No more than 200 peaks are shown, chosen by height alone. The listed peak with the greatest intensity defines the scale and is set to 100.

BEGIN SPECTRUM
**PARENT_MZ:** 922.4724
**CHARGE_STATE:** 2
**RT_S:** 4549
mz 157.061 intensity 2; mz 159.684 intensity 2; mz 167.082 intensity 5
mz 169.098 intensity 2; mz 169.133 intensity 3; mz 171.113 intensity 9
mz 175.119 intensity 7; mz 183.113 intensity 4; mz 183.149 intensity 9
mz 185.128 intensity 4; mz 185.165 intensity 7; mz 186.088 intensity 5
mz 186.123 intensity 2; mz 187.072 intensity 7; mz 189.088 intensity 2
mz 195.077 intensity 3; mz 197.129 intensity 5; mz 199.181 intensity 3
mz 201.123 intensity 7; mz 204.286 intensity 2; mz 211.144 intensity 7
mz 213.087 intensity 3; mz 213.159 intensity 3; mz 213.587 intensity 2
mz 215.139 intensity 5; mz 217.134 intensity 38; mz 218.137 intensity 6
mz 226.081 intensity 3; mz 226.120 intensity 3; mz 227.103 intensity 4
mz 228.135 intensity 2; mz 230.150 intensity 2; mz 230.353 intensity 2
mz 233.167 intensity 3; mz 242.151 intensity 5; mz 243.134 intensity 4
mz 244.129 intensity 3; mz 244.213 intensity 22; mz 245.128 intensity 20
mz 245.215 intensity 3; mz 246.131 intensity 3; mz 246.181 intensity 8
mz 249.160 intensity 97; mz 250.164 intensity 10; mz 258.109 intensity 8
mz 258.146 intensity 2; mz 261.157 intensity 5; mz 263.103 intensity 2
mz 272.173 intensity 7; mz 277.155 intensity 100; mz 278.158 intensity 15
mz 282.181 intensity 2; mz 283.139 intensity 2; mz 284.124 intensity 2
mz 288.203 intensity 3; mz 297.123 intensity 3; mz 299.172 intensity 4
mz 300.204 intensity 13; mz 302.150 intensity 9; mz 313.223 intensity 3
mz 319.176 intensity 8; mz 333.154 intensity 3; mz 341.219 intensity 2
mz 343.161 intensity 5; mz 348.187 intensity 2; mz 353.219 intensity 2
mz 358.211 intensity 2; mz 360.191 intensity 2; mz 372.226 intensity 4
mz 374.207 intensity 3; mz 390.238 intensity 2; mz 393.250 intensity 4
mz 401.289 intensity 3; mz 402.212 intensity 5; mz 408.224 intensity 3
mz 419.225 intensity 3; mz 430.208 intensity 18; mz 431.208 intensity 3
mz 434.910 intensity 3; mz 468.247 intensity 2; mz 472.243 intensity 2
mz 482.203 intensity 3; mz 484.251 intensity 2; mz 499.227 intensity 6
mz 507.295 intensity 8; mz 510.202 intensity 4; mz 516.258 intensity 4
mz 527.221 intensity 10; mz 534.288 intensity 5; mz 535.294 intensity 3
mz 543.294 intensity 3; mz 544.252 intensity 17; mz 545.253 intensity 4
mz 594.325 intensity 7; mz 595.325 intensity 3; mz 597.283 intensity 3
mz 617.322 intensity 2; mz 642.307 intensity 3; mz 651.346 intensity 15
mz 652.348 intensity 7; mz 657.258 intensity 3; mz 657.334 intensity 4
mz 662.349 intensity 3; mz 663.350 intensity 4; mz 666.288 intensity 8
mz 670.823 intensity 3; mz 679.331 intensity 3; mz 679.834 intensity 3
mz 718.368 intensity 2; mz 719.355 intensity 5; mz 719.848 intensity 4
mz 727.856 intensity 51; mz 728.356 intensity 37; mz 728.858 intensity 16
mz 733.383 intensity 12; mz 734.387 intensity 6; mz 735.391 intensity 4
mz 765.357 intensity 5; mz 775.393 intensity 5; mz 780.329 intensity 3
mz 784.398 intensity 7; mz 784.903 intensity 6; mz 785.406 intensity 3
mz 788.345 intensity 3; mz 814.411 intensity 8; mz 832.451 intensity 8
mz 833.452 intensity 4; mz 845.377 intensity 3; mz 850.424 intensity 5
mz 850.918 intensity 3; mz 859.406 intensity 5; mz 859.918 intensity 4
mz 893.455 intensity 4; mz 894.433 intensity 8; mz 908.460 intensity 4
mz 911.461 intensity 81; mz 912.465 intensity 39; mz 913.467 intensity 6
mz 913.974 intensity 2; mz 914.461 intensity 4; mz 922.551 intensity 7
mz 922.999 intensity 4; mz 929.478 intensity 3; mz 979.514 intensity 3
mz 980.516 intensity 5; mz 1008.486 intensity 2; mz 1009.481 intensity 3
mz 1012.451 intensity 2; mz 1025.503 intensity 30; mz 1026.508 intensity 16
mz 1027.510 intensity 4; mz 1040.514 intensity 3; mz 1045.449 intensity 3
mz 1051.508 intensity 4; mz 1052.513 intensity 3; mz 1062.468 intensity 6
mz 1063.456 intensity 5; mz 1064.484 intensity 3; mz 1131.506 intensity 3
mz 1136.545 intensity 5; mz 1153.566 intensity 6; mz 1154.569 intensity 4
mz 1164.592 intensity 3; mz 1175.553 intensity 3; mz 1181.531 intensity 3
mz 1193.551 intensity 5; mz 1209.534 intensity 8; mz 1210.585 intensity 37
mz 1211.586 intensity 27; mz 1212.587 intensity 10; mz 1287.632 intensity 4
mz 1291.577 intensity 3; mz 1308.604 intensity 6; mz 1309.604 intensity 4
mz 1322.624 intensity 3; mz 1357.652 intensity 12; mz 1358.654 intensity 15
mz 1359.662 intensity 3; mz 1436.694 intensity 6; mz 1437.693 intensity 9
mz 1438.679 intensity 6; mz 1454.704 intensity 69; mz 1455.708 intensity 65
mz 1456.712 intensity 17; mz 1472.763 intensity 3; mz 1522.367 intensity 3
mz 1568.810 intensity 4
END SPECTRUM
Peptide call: LYIPFGQNPYGSNFVK
Confidence: firm, 99%
Calculated monoisotopic mass: 1842.9305 Da | Error: -0.1 ppm | Matched intensity: 68% | Bond coverage: 13 of 15 | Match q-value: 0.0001 | Protein match: HEAT repeat domain containing protein (EHI_097470, C4M930) | Species: Entamoeba histolytica | Precursor neutral mass: 1842.930 Da | Residues whose order the peaks leave open: L1-Y2, V15-K16
Ions assigned: 246.18 -> y2 | 393.25 -> y3 | 507.30 -> y4 | 594.33 -> y5 | 651.35 -> y6 | 814.41 -> y7 | 911.46 -> y8 | 1025.50 -> y9 | 1153.57 -> y10 | 1210.59 -> y11 | 1357.65 -> y12 | 679.33 -> y12++ | 1454.70 -> y13 | 727.86 -> y13++ | 784.40 -> y14++ | 277.16 -> b2 | 390.24 -> b3 | 893.46 -> y8-H2O | 894.43 -> y8-NH3 | 1008.49 -> y9-NH3 | 1136.55 -> y10-NH3 | 1193.55 -> y11-NH3 | 597.28 -> y11-NH3++ | 670.82 -> y12-NH3++ | 1436.69 -> y13-H2O | 775.39 -> y14-H2O++ | 372.23 -> b3-H2O | 249.16 -> a2 | 183.15 -> IP-CO internal | 186.09 -> GQ internal | 211.14 -> IP internal | 217.13 -> PF-CO internal | 245.13 -> PF internal | 302.15 -> PFG internal | 333.15 -> FGQ internal | 358.21 -> IPF internal | 374.21 -> YIP internal | 430.21 -> PFGQ internal | 544.25 -> PFGQN internal | 666.29 -> PYGSNF internal | 218.14 -> PF-CO internal iso1 | 246.13 -> PF internal iso1 | 250.16 -> a2 iso1 | 278.16 -> b2 iso1 | 431.21 -> PFGQ internal iso1 | 545.25 -> PFGQN internal iso1 | 595.33 -> y5 iso1 | 652.35 -> y6 iso1 | 679.83 -> y12++ iso1 | 728.36 -> y13++ iso1 | 728.86 -> y13++ iso2 | 784.90 -> y14++ iso1 | 785.41 -> y14++ iso2 | 912.47 -> y8 iso1 | 913.47 -> y8 iso2 | 1009.48 -> y9-NH3 iso1 | 1026.51 -> y9 iso1 | 1027.51 -> y9 iso2 | 1154.57 -> y10 iso1 | 1211.59 -> y11 iso1 | 1212.59 -> y11 iso2 | 1358.65 -> y12 iso1 | 1359.66 -> y12 iso2 | 1437.69 -> y13-H2O iso1 | 1455.71 -> y13 iso1 | 1456.71 -> y13 iso2

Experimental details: The specimen is from Entamoeba histolytica HM-1:IMSS. Digestion was done with trypsin. The instrument was Orbitrap Fusion Lumos.